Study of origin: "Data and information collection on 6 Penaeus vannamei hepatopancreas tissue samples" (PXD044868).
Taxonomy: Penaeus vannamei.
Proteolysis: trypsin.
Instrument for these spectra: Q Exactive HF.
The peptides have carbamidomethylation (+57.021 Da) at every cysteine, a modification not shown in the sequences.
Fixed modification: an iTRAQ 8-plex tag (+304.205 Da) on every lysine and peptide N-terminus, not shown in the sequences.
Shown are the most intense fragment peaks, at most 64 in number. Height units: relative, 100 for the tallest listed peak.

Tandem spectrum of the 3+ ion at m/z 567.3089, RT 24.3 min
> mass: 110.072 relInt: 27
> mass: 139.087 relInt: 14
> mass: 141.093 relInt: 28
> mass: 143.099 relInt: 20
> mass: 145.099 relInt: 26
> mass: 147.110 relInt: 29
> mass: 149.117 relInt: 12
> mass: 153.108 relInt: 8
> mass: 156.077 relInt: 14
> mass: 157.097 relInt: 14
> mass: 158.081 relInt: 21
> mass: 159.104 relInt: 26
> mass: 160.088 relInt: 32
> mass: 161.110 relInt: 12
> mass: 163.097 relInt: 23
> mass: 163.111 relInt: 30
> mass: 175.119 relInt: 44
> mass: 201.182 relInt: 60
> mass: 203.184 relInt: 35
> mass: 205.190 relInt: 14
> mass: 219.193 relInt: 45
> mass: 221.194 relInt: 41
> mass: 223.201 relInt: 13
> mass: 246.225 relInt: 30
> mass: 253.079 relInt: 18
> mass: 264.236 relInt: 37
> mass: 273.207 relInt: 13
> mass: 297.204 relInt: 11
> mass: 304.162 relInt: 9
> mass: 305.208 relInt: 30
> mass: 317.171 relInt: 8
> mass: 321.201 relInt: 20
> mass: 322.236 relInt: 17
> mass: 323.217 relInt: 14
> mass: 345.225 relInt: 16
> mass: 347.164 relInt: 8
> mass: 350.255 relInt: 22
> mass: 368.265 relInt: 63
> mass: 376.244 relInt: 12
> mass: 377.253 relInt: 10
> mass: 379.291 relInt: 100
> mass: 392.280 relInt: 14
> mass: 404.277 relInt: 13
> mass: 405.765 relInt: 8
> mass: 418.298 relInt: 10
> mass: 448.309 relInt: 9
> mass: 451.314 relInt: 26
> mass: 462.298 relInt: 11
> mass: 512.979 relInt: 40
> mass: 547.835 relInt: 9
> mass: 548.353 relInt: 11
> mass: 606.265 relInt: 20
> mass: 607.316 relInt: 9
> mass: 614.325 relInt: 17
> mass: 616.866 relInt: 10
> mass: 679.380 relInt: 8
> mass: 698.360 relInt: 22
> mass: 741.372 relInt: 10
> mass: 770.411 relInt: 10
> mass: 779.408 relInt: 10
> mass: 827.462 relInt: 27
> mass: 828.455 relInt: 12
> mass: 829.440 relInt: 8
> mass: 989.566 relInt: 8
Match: LEKDNAMDR
Match probability: 85%
Modifications: only the fixed ones; Theoretical neutral mass: 1698.9184 Da; Matched intensity: 6%; Bonds covered: 3 of 8; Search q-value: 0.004; Measured neutral mass: 1698.905 Da; Residues the ladder does not order: E2-D4, N5-D8
Fragment matches: 175.119 = y1; 606.265 = y5; 418.298 = b1; 547.835 = b4(2+)